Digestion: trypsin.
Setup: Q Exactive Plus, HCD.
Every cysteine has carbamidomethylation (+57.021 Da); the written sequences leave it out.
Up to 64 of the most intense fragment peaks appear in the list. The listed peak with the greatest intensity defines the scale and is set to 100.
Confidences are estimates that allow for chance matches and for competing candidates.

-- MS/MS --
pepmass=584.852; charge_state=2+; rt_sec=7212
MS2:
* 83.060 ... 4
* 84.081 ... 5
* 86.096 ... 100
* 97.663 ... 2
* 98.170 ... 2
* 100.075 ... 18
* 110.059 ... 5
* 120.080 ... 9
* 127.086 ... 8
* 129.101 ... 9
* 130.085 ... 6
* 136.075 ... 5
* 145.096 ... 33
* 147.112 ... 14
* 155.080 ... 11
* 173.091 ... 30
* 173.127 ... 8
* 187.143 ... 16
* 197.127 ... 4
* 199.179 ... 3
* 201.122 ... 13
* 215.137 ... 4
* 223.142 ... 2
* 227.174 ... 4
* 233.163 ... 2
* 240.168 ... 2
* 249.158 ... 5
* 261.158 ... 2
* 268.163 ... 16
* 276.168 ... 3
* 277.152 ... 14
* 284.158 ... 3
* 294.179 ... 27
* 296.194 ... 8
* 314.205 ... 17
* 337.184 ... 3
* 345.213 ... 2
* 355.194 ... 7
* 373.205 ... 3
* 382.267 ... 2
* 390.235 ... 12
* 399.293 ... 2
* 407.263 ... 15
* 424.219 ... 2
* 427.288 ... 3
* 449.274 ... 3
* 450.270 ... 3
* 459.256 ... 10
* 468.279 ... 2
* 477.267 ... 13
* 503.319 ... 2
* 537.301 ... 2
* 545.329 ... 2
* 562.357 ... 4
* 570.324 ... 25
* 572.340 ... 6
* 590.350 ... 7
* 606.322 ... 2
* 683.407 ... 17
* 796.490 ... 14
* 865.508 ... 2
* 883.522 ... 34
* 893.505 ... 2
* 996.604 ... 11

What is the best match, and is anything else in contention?
#1 ATLSLIYLFK - 0.99

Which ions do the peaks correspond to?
{"y1": 147.11, "y2": 294.18, "y3": 407.26, "y4": 570.32, "y5": 683.41, "y6": 796.49, "y7": 883.52, "y8": 996.60, "b2": 173.09, "b4": 373.21, "y1-H2O": 129.10, "y1-NH3": 130.09, "y2-H2O": 276.17, "y2-NH3": 277.15, "y3-NH3": 390.24, "y7-H2O": 865.51, "b2-H2O": 155.08, "b3-H2O": 268.16, "b4-H2O": 355.19, "b5-H2O": 468.28, "a2": 145.10, "a4": 345.21, "int LS-CO": 173.13, "int TL-CO": 187.14, "int TL-H2O": 197.13, "int LI-CO": 199.18, "int LS": 201.12, "int TL": 215.14, "int LI": 227.17, "int LF-CO": 233.16, "int LF": 261.16, "int LSL-H2O": 296.19, "int LSL": 314.21, "int YLF": 424.22, "int LSLI": 427.29, "int SLIY": 477.27, "int LIYL": 503.32, "int IYLF": 537.30, "immonium K-NH3": 84.08, "immonium L/I": 86.10, "immonium F": 120.08, "immonium Y": 136.08}

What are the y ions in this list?
y1, y2, y3, y4, y5, y6, y7 and y8.

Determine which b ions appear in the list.
b2 and b4.

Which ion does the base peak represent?
The ion observed at m/z 86.096 is immonium L/I. It represents the immonium ion of leucine or isoleucine.